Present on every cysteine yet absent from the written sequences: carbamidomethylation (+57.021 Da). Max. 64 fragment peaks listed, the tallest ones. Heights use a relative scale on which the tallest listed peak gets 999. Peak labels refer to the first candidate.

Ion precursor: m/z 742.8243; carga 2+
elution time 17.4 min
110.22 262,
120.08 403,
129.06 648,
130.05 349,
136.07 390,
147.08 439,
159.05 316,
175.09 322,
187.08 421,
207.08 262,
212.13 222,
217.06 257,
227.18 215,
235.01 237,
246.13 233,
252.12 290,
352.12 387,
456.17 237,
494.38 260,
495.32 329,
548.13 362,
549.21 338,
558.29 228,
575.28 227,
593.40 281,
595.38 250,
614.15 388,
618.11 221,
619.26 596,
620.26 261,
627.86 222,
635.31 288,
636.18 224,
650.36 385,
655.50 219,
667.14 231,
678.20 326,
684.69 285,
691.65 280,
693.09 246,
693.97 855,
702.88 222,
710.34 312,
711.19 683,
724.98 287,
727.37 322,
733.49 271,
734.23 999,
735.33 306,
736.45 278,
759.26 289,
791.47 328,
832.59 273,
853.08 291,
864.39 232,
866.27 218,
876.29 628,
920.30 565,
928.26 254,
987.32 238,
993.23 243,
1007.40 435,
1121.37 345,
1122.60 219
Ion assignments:
mz,ion
159.05,imm(W)
175.09,y1
207.08,a2
217.06,b2-H2O
235.01,b2
548.13,y6 or b5-NH3
619.26,y7
620.26,y7 isotope
734.23,y8
735.33,y8 isotope
866.27,b7
920.30,y9
1007.40,y10
1121.37,y11
Interpretation: FSENSWDASAGTGR - almost certain, 99%
Modified residues: none; Elemental formula: C62H89N19O24; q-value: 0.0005; Neutral mass: 1483.634 Da; Order taken from the database: F1-S2, A8-G13

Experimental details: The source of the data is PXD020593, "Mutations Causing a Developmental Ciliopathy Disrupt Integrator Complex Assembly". Species in the dataset: Drosophila melanogaster and Homo sapiens. Enzyme: trypsin. What were the spectra measured on? Orbitrap Fusion. MS2 resolution: low (0.5 m/z tolerance).